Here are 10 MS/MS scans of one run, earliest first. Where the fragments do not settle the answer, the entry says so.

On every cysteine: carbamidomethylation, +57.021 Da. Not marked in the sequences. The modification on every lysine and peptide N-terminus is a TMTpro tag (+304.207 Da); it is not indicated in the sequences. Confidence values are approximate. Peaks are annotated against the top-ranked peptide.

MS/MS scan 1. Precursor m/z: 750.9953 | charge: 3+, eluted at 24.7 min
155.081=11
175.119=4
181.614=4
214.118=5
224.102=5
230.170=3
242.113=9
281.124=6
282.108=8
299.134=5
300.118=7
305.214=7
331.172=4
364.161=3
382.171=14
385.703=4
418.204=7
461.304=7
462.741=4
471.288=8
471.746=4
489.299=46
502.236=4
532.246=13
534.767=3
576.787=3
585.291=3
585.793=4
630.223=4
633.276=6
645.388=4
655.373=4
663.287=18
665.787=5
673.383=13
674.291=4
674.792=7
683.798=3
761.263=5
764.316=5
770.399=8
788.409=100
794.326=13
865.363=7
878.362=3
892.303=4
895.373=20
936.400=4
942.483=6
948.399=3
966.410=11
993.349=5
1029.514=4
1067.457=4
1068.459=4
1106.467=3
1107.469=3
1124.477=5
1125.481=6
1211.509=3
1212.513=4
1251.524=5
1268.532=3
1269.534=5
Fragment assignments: y1 at 175.119, y5 at 630.223, y6 at 761.263, y7 at 892.303, y8 at 993.349, b2 at 489.299, b4 at 673.383, b5 at 788.409, b7 at 942.483, b8 at 1029.514, y3-H3PO4 at 331.172, y4-H3PO4 at 418.204, y5-H3PO4 at 532.246, y6-H3PO4 at 663.287, y7-H3PO4 at 794.326, y8-H3PO4 at 895.373, y9-H3PO4 at 966.410, y10-H3PO4 at 1067.457, y11-H3PO4 at 1124.477, y12-H3PO4 at 1211.509, y13-H3PO4 at 1268.532, b2-H2O at 471.288, b4-H2O at 655.373, b5-H2O at 770.399, a2 at 461.304, a4 at 645.388, PG internal at 155.081, PGS-H2O internal at 224.102, PGS internal at 242.113, PSD-H2O internal at 282.108, PGSG internal at 299.134, PSD internal at 300.118, cleaved tag at 305.214, y10-H3PO4 iso1 at 1068.459, y11-H3PO4 iso1 at 1125.481, y12-H3PO4 iso1 at 1212.513
Likeliest peptide: PSPSDPGSGTATMMNSSS(ph)R
How sure: 45%
Could also be: PSPSDPGSGTATMMNSS(ph)SR (confidence 45%); PSPSDPGSGTATMMNS(ph)SSR (confidence 10%)

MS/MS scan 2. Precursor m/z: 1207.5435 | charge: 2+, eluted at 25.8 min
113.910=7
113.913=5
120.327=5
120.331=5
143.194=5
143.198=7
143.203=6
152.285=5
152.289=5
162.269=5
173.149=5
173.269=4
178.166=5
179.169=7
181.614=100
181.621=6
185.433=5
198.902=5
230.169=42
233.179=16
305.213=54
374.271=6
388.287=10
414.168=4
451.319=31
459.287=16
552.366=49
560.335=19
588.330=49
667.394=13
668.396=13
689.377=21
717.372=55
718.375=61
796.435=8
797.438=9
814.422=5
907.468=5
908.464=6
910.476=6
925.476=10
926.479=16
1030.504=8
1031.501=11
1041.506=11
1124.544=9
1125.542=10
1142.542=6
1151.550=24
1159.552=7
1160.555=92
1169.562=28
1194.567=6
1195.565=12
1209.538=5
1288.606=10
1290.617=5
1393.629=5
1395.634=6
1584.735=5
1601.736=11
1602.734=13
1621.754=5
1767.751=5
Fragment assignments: y1 at 451.319, y2 at 552.366, y3 at 667.394, y4 at 796.435, y5 at 925.476, b2 at 459.287, b3 at 588.330, b4 at 717.372, b5 at 814.422, b7 at 1030.504, y5-H2O at 907.468, a1 at 374.271, a3 at 560.335, a4 at 689.377, cleaved tag at 305.213
Likeliest peptide: PGEEPSEYT(ph)DEEDTK
How sure: 55%
Could also be: PGEEPSEY(ph)TDEEDTK (confidence 25%); PGEEPS(ph)EYTDEEDTK (confidence 15%)

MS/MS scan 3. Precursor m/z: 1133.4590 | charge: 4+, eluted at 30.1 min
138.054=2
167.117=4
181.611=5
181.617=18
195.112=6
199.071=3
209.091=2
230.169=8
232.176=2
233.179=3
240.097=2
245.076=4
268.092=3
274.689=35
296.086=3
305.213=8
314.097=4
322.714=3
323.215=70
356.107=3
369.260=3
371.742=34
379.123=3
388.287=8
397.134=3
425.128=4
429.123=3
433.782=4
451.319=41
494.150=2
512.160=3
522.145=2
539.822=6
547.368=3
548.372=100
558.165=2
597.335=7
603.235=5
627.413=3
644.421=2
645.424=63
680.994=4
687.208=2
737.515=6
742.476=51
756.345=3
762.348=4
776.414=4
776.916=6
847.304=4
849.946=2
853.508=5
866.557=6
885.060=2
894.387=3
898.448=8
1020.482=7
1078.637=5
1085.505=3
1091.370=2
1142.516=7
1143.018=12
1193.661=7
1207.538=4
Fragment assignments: y1 at 451.319, y2 at 548.372, y2²⁺ at 274.689, y3 at 645.424, y3²⁺ at 323.215, y4 at 742.476, y4²⁺ at 371.742, b1 at 737.515, b1²⁺ at 369.260, b2 at 866.557, b2²⁺ at 433.782, b4 at 1078.637, b4²⁺ at 539.822, b5 at 1193.661, b5²⁺ at 597.335, b8²⁺ at 776.414, b10²⁺ at 898.448, b12²⁺ at 1020.482, b14²⁺ at 1142.516, y3-H2O at 627.413, y5-H2O at 853.508, PP-CO internal at 167.117, PP internal at 195.112, DE internal at 245.076, cleaved tag at 305.213, b8²⁺ iso1 at 776.916, b14²⁺ iso1 at 1143.018
Likeliest peptide: KEPDDSRDEDEDEDES(ph)S(ph)EEDS(ph)EDEEPPPK
How sure: 75%
Could also be: nothing close

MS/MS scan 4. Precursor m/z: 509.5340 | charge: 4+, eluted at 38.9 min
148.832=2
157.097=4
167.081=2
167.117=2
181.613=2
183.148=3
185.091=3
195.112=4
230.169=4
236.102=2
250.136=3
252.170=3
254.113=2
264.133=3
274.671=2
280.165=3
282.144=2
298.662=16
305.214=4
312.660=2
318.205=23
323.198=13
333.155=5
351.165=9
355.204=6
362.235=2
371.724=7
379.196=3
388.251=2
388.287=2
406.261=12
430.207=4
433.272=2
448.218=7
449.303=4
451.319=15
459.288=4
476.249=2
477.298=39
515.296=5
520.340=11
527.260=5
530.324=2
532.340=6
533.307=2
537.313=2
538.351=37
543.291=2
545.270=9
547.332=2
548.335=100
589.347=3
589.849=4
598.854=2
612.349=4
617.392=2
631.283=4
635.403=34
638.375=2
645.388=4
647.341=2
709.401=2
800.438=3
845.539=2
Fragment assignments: y1 at 451.319, y2 at 538.351, y3 at 635.403, y3²⁺ at 318.205, y5 at 845.539, y9²⁺ at 647.341, b1 at 406.261, b2 at 477.298, b3 at 548.335, b4 at 645.388, y3-H2O at 617.392, b2-H2O at 459.288, b3-H2O at 530.324, a2 at 449.303, a3 at 520.340, PS-CO internal at 157.097, PS-H2O internal at 167.081, PP-CO internal at 167.117, PS internal at 185.091, PP internal at 195.112, PPS-H2O internal at 264.133, PPS internal at 282.144, PPPS internal at 379.196, PPPPS internal at 476.249, cleaved tag at 305.214
Likeliest peptide: TAAPPPPSS(ph)PLPSK
How sure: 80%
Could also be: TAAPPPPS(ph)SPLPSK (confidence 15%)

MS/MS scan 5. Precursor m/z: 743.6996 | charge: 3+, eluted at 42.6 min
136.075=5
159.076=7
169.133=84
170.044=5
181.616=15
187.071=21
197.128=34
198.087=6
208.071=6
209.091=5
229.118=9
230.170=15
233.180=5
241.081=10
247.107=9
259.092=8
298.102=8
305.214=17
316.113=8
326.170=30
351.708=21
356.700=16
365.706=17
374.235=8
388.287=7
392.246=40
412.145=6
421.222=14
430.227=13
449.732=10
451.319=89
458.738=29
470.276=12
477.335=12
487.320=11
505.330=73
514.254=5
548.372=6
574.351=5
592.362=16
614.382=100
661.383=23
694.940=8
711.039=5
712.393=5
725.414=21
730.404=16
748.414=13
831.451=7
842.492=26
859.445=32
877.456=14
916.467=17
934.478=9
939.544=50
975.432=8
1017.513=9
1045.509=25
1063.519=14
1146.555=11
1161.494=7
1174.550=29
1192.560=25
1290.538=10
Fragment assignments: y1 at 451.319, y2 at 614.382, y4 at 842.492, y5 at 939.544, y5²⁺ at 470.276, b1 at 392.246, b2 at 505.330, b3 at 592.362, b6 at 975.432, b8 at 1161.494, b9 at 1290.538, y3-H2O at 725.414, b2-H2O at 487.320, b3-H2O at 574.351, b4-H3PO4 at 661.383, b5-H3PO4 at 748.414, b6-H3PO4 at 877.456, b7-H3PO4 at 934.478, b8-H3PO4 at 1063.519, b9-H3PO4 at 1192.560, a2 at 477.335, prec-H3PO4³⁺ at 711.039, EG-CO internal at 159.076, PV-CO internal at 169.133, EG internal at 187.071, PV internal at 197.128, VE internal at 229.118, EE-H2O internal at 241.081, EE internal at 259.092, EGE-H2O internal at 298.102, EGE internal at 316.113, EPV internal at 326.170, imm(Y) at 136.075, cleaved tag at 305.214
Likeliest peptide: SLSS(ph)SEGEEPVEYK
How sure: 70%
Could also be: SLSSS(ph)EGEEPVEYK (confidence 25%)

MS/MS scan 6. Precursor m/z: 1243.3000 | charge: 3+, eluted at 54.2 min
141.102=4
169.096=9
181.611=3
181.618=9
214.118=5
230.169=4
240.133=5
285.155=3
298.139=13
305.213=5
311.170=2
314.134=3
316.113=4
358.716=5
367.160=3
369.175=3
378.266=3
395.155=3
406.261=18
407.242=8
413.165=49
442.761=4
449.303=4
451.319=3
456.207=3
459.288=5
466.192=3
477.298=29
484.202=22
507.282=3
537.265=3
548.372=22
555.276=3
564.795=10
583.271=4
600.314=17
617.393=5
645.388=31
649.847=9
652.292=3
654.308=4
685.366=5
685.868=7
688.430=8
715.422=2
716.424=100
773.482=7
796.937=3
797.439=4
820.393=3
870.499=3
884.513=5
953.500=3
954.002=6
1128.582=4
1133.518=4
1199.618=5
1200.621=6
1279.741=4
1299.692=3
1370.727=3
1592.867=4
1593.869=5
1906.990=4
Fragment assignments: y1 at 451.319, y2 at 548.372, y4 at 773.482, b1 at 406.261, b2 at 477.298, b4 at 645.388, b5 at 716.424, b7 at 884.513, b9 at 1128.582, b10 at 1199.618, y9-H3PO4 at 1279.741, y12-H3PO4 at 1592.867, y12-H3PO4²⁺ at 796.937, y15-H3PO4²⁺ at 953.500, b2-H2O at 459.288, a1 at 378.266, a2 at 449.303, a4 at 617.393, a5 at 688.430, AP-CO internal at 141.102, AP internal at 169.096, AAA internal at 214.118, APA internal at 240.133, AAAA internal at 285.155, PAE internal at 298.139, APAA internal at 311.170, PSE internal at 314.134, AED internal at 316.113, APAE internal at 369.175, PAED internal at 413.165, PAEDA internal at 484.202, PAAPAE internal at 537.265, PAEDAV internal at 583.271, cleaved tag at 305.213, y12-H3PO4²⁺ iso1 at 797.439, y15-H3PO4²⁺ iso1 at 954.002, b10 iso1 at 1200.621, y12-H3PO4 iso1 at 1593.869
Likeliest peptide: TAPAAPAEDAVAAAAAAPSEPSEPSRPS(ph)PQPK
How sure: 75%
Could also be: TAPAAPAEDAVAAAAAAPSEPSEPS(ph)RPSPQPK (confidence 15%)

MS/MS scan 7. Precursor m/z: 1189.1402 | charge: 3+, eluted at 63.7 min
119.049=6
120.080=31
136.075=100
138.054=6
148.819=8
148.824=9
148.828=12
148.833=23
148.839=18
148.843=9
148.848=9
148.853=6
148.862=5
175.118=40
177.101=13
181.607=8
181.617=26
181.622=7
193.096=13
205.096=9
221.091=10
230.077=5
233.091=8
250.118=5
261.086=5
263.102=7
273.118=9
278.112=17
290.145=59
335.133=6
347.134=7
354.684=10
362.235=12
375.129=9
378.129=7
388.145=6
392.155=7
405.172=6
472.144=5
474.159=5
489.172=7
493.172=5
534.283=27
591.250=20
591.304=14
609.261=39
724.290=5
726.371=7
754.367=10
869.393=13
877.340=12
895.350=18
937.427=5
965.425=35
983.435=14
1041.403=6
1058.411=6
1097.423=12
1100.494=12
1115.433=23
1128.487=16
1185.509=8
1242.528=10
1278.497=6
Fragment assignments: -
Likeliest peptide: none found

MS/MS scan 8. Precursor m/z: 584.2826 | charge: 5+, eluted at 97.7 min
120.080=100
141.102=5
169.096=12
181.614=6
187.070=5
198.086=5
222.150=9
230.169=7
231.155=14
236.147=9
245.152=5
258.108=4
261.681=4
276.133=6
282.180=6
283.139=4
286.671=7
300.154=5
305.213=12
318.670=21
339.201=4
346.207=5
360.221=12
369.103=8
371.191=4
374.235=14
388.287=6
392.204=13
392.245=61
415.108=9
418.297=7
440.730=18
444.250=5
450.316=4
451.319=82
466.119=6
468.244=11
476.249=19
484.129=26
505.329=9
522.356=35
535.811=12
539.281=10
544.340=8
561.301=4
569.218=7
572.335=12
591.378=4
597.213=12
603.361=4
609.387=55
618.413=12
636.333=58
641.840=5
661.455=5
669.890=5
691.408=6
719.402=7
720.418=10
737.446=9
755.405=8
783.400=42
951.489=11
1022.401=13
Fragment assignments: y1 at 451.319, y2 at 522.356, y2²⁺ at 261.681, y3 at 609.387, y4 at 737.446, b1 at 392.245, b3 at 636.333, b4 at 783.400, b6 at 951.489, y2-NH3 at 505.329, y3-H2O at 591.378, y4-NH3 at 720.418, y4-H2O²⁺ at 360.221, b3-CH4SO at 572.335, b4-CH4SO at 719.402, a4 at 755.405, PA-CO internal at 141.102, PA internal at 169.096, GE internal at 187.070, GEA internal at 258.108, FQ internal at 276.133, PAL internal at 282.180, LGE internal at 300.154, PALG internal at 339.201, ALGE internal at 371.191, PALGE internal at 468.244, LFQS internal at 476.249, PALGEA internal at 539.281, imm(F) at 120.080, cleaved tag at 305.213
Likeliest peptide: SPM(ox)FPALGEAS(ph)SDDDLFQSAK
How sure: 50%
Could also be: SPM(ox)FPALGEASS(ph)DDDLFQSAK (confidence 40%)

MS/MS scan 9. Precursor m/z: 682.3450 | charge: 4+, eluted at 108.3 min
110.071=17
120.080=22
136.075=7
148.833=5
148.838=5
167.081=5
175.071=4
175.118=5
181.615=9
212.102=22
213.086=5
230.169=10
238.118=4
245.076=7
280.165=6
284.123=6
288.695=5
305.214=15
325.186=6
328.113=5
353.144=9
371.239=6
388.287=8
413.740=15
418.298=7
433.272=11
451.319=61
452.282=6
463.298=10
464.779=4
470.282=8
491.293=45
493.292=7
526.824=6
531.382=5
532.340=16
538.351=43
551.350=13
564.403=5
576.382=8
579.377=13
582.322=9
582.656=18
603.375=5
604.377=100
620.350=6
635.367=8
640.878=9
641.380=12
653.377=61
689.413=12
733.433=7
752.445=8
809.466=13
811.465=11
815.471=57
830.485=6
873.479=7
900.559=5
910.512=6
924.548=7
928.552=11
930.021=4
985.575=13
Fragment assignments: y1 at 451.319, y2 at 538.351, y3 at 653.377, y4 at 752.445, y5 at 809.466, y6 at 910.512, b1 at 491.293, b2 at 604.377, b4 at 815.471, b5 at 928.552, b6 at 985.575, y3-H2O at 635.367, a1 at 463.298, a2 at 576.382, a5 at 900.559, PN internal at 212.102, DE internal at 245.076, LPN internal at 325.186, imm(F) at 120.080, cleaved tag at 305.214
Likeliest peptide: WLPNIGFSS(ph)SVDETGVDSK
How sure: 35%
Could also be: WLPNIGFSSS(ph)VDETGVDSK (confidence 30%); WLPNIGFS(ph)SSVDETGVDSK (confidence 30%)

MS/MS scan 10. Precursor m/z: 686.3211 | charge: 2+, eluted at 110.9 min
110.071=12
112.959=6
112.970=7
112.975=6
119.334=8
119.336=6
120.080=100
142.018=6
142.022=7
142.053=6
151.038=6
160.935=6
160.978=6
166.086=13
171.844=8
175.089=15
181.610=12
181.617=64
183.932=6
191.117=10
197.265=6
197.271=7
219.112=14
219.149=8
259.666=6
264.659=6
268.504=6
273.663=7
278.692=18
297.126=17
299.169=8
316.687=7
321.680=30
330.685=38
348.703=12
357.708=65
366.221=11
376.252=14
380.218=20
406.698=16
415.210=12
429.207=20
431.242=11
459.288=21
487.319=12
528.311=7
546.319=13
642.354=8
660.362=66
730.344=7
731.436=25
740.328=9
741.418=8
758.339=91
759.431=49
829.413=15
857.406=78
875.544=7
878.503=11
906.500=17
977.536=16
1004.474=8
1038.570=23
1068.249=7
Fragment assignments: y1 at 166.086, y2 at 297.126, b1 at 376.252, b4 at 758.339, b5 at 857.406, b6 at 1004.474, b2-H3PO4 at 459.288, b3-H3PO4 at 546.319, b4-H3PO4 at 660.362, b4-H2O at 740.328, b5-H3PO4 at 759.431, b6-H3PO4 at 906.500, b7-H3PO4 at 977.536, a4 at 730.344, a5 at 829.413, FA-CO internal at 191.117, FA internal at 219.112, imm(F) at 120.080
Likeliest peptide: AT(ph)SNVFAMF
How sure: 95%
Could also be: nothing close
Calculated mass: 1370.6266 Da
Precursor error: +0.7 ppm
Cleavage: one end was not made by the enzyme
Stretches of unproven order: T2-N4

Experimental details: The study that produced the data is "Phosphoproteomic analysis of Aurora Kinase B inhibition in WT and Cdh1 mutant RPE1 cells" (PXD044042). Sample from Homo sapiens. Sample details: strain: RPE1; material: cells; tmt mix: wild type and Cdh1 mutant, barasertib and untreated. The sample was digested using trypsin. Instrument: Orbitrap Eclipse (fragmentation by HCD).